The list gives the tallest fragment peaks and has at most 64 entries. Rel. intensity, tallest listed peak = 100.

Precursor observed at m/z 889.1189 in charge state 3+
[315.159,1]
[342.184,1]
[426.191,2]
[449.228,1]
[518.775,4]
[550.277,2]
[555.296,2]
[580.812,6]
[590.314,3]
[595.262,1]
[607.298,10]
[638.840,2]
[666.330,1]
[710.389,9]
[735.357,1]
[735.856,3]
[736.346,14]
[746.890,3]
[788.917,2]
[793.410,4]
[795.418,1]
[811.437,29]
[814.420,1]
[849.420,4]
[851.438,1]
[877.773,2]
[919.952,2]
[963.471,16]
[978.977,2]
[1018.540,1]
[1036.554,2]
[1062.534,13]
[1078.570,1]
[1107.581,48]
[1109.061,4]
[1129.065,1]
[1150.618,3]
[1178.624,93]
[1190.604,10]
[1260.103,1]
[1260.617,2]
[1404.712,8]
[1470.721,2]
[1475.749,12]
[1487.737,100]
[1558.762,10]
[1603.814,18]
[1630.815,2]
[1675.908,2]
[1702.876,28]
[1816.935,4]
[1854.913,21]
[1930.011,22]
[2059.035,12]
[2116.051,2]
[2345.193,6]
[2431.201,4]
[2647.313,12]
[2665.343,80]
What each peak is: y15+ 1487.737, b13+ 1178.624, precursor+ 2665.343, b12+ 1107.581, b8+ 811.437, b18+ 1702.876, b20+ 1930.011, y20+ 1854.913, b17+ 1603.814, y10+ 963.471, y8+ 736.346, y11+ 1062.534, b21+ 2059.035, b16+ 1475.749, y16+ 1558.762, y7+ 607.298, y12+ 1190.604, b7+ 710.389, b15+ 1404.712, b25+ 2345.193, b13-H2O++ 580.812, y9+ 849.420, b11++ 518.775, b17-H2O++ 793.410, b19+ 1816.935, b23++ 1109.061, a13+ 1150.618, y15-NH3++ 735.856, y15-NH3+ 1470.721, b22+ 2116.051, b11+ 1036.554, y6+ 550.277, b11-H2O+ 1018.540, y5+ 449.228, b24-NH3++ 1129.065, y15-H2O++ 735.357, b27++ 1260.103, b3+ 342.184
Peptide candidates:
1) ANRPSALTPGAAAPEAQVNIEGTGASSK, 0.99
Molecular formula: C111H185N35O41
Mass error: -4.4 ppm
Share of listed intensity explained: 92%
Bonds covered: 17 of 27
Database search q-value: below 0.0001
Species: Periconia digitata

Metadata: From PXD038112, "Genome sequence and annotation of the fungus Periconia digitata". This sample is of Periconia digitata origin. Mycelium ground in liquid nitrogen, sequential Tris/NaCl/urea/guanidine extraction, reduction, alkylation, trypsin digestion, C18 cleanup; nanoUHPLC timsTOF Pro PASEF DDA, Aurora C18 column, 57 min gradient. The sample: strain: Y3 (CNCM I-4278); material: mycelium. Digestion: trypsin. The mass spectrometer was timsTOF Pro.